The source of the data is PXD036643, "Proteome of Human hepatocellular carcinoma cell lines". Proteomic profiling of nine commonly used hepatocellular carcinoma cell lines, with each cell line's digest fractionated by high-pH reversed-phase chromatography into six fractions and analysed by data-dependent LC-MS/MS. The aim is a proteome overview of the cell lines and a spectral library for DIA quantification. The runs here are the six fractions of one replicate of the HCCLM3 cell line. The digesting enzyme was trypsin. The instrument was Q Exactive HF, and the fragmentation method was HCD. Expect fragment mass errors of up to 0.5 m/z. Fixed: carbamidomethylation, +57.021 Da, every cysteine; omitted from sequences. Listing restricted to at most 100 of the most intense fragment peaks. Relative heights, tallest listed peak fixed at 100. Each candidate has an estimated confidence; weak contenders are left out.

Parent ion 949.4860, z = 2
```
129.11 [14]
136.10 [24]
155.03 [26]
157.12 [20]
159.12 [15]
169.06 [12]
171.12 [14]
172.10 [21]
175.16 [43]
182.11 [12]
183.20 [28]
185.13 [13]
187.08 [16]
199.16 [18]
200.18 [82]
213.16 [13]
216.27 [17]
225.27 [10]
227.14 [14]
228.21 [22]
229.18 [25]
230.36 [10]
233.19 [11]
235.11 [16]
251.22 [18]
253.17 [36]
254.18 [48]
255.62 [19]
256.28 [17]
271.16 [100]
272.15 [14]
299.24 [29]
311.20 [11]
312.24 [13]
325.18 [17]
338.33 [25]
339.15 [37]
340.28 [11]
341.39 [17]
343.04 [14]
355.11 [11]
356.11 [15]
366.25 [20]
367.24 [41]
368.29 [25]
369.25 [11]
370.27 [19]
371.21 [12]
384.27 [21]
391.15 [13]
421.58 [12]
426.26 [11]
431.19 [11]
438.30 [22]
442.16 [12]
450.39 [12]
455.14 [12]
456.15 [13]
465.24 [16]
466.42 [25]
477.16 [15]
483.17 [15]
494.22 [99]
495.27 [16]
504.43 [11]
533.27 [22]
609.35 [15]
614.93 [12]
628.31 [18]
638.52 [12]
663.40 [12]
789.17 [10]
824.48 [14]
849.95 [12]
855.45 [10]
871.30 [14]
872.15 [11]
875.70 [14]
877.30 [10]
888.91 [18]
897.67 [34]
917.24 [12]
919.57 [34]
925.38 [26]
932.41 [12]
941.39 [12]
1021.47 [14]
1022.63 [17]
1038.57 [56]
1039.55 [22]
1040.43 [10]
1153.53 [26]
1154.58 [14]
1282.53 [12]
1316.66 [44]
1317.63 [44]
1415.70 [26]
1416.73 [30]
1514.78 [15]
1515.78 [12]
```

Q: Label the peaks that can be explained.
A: {"175.16": "y1+", "494.22": "y4+", "609.35": "y5+", "824.48": "y7+", "925.38": "y8+", "1038.57": "y9+", "1153.53": "y10+", "1316.66": "y11+", "1415.70": "y12+", "1514.78": "y13+", "849.95": "y15++", "200.18": "b2+", "271.16": "b3+", "384.27": "b4+", "483.17": "b5+", "157.12": "y1-H2O+", "228.21": "y2-H2O+", "229.18": "y2-NH3+", "1021.47": "y9-NH3+", "182.11": "b2-H2O+", "183.20": "b2-NH3+", "253.17": "b3-H2O+", "254.18": "b3-NH3+", "366.25": "b4-H2O+", "367.24": "b4-NH3+", "465.24": "b5-H2O+", "172.10": "a2+", "136.10": "imm Y", "495.27": "y4+ isotope", "1039.55": "y9+ isotope", "1154.58": "y10+ isotope", "1317.63": "y11+ isotope", "1515.78": "y13+ isotope"}

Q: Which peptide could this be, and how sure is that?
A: QAAIVVYDITNTDTFAR
Match confidence: 99%
Other contenders: none

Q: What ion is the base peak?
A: The m/z 271.16 peak is b3+, meaning the first 3 residues (QAA), charge 1+.

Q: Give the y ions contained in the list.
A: y1, y4, y5, y7, y8, y9, y10, y11, y12, y13 and y15.